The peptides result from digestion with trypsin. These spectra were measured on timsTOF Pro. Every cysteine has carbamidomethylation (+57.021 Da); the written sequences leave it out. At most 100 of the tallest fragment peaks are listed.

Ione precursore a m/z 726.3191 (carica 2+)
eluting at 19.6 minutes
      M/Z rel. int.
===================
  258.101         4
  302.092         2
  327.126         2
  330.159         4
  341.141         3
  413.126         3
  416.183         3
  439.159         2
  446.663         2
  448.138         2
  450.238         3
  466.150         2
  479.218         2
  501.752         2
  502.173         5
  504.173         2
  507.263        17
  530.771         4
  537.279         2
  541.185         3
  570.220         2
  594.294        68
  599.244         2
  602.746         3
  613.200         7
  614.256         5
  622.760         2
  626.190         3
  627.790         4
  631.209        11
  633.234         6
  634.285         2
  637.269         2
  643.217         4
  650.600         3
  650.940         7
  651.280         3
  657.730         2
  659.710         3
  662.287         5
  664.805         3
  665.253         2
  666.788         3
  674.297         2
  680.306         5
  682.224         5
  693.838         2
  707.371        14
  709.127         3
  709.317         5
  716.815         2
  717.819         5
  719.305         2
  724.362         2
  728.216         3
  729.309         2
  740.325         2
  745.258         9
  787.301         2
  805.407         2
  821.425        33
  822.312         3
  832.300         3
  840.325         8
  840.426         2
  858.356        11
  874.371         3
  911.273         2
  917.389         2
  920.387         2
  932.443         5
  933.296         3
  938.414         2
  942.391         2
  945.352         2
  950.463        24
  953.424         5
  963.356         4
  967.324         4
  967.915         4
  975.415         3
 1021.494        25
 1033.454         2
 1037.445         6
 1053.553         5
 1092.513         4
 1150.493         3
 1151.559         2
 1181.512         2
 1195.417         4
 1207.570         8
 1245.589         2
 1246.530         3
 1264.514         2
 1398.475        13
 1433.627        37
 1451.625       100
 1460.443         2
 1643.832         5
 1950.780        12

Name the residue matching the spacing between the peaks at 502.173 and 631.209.
The gap amounts to 129.036; the matching residue is glutamate (E) at residue mass 129.043.

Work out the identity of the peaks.
  302.092 b3
  413.126 b4-H2O
  450.238 y4
  502.173 b5
  507.263 y5
  594.294 y6
  613.200 b6-H2O
  631.209 b6
  707.371 y7
  717.819 prec-NH3^2
  728.216 b7-NH3
  745.258 b7
  821.425 y8
  840.325 b8-H2O
  858.356 b8
  932.443 y9-H2O
  950.463 y9
  1021.494 y10
  1207.570 y12
  1451.625 prec

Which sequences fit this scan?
{"EDGEAENISGGFAR": "99%"}

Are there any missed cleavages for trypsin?
No missed cleavages.

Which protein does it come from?
Peptidase M24 domain-containing protein (PDIGIT_LOCUS2798, A0A9W4U5G6), residues 455 to 468.

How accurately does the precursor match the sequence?
The mass error is -6.1 ppm, as the calculated m/z is 726.3235.